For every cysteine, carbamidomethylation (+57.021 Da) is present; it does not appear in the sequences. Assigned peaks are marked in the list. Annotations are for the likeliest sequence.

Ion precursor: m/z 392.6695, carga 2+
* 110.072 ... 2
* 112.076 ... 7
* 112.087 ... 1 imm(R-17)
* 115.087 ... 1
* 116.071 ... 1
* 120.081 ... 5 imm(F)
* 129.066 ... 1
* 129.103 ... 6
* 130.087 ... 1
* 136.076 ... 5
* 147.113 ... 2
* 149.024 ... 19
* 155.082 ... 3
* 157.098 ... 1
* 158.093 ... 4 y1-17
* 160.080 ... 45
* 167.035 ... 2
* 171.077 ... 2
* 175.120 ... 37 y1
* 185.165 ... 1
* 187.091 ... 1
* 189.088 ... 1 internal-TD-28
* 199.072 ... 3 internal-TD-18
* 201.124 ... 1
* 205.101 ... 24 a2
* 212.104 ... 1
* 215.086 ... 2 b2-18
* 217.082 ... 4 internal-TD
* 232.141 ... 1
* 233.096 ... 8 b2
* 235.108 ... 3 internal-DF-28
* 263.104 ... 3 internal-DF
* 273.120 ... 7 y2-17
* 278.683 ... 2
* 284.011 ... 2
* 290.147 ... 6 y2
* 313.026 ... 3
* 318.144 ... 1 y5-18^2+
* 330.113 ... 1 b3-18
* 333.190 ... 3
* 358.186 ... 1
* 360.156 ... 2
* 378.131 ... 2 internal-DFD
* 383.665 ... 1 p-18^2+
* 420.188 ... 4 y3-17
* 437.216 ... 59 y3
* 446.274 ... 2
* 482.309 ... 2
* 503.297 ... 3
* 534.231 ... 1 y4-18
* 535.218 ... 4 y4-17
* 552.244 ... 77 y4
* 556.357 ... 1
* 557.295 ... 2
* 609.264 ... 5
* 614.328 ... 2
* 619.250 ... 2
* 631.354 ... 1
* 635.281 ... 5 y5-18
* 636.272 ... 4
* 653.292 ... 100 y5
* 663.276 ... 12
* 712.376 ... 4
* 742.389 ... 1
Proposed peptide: MTDFDR
Chance of being right: 0.99
Modified residues: none
Formula: C32H49N9O12S
Theoretical neutral mass: 783.3221 Da
Residues the ladder does not order: none

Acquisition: The material is from Homo sapiens. The protease here was trypsin. The peptide ions were fragmented by HCD.